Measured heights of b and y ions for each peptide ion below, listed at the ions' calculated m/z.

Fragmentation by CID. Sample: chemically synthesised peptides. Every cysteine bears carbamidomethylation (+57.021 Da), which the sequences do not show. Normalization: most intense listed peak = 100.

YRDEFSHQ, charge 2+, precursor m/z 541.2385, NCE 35
(284.135) 18 = y2
(320.172) 6 = b2
(371.167) 9 = y3
(435.199) 15 = b3
(459.707) 54 = y7++
(468.204) 100 = b7++
(518.236) 18 = y4
(564.241) 18 = b4
(647.278) 7 = y5
(711.310) 23 = b5
(762.305) 10 = y6
(798.342) 51 = b6
(918.406) 2 = y7
(935.401) 69 = b7

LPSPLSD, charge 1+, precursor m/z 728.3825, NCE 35
(211.144) 6 = b2
(221.077) 2 = y2
(298.176) 21 = b3
(334.161) 3 = y3
(395.229) 12 = b4
(431.214) 100 = y4
(508.313) 22 = b5
(518.246) 32 = y5
(595.345) 19 = b6
(615.298) 28 = y6

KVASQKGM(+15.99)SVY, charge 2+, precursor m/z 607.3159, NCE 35
(182.081) 2 = y1
(228.171) 4 = b2
(281.150) 3 = y2
(299.208) 14 = b3
(368.182) 5 = y3
(386.240) 3 = b4
(414.700) 2 = y7++
(458.216) 2 = y8++
(467.245) 13 = b9++
(493.734) 17 = y9++
(514.298) 13 = b5
(515.217) 6 = y4
(516.779) 100 = b10++
(543.268) 2 = y10++
(572.238) 2 = y5
(642.393) 14 = b6
(699.415) 4 = b7
(700.333) 9 = y6
(828.392) 3 = y7
(846.450) 2 = b8
(915.424) 18 = y8
(933.482) 2 = b9
(986.461) 34 = y9
(1032.551) 5 = b10
(1085.530) 15 = y10

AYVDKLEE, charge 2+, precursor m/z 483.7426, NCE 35
(148.060) 4 = y1
(235.108) 40 = b2
(277.103) 1 = y2
(289.153) 3 = b5++
(334.176) 11 = b3
(366.692) 3 = y6++
(410.216) 5 = b7++
(448.224) 6 = y7++
(449.203) 3 = b4
(518.282) 2 = y4
(577.298) 2 = b5
(633.309) 33 = y5
(690.382) 5 = b6
(732.377) 100 = y6
(819.425) 20 = b7

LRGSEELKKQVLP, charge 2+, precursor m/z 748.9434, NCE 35
(229.155) 34 = y2
(413.281) 47 = y7++
(414.246) 8 = b4
(456.282) 21 = y4
(457.259) 3 = b8++
(477.803) 37 = y8++
(521.306) 5 = b9++
(542.324) 26 = y9++
(543.289) 16 = b5
(584.377) 8 = y5
(614.351) 5 = y11++
(634.870) 100 = b11++
(672.331) 3 = b6
(691.412) 97 = b12++
(692.401) 45 = y12++
(712.472) 8 = y6
(825.556) 3 = y7
(913.510) 3 = b8
(954.598) 53 = y8
(1083.641) 8 = y9
(1268.732) 11 = b11

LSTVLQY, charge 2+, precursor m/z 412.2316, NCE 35
(182.081) 60 = y1
(201.123) 15 = b2
(310.140) 7 = y2
(401.239) 2 = b4
(423.224) 3 = y3
(514.324) 4 = b5
(623.340) 52 = y5
(642.382) 100 = b6

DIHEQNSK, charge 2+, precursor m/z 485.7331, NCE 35
(229.118) 1 = b2
(234.145) 2 = y2
(348.188) 8 = y3
(366.177) 10 = b3
(371.678) 100 = y6++
(428.220) 35 = y7++
(476.246) 16 = y4
(495.220) 3 = b4
(605.289) 27 = y5
(623.278) 2 = b5
(737.321) 2 = b6
(742.348) 14 = y6
(824.353) 2 = b7

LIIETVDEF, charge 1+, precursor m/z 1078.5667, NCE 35
(410.156) 2 = y3
(469.302) 5 = b4
(570.350) 14 = b5
(610.272) 10 = y5
(669.418) 43 = b6
(739.314) 13 = y6
(784.445) 41 = b7
(852.399) 22 = y7
(913.488) 100 = b8
(965.483) 5 = y8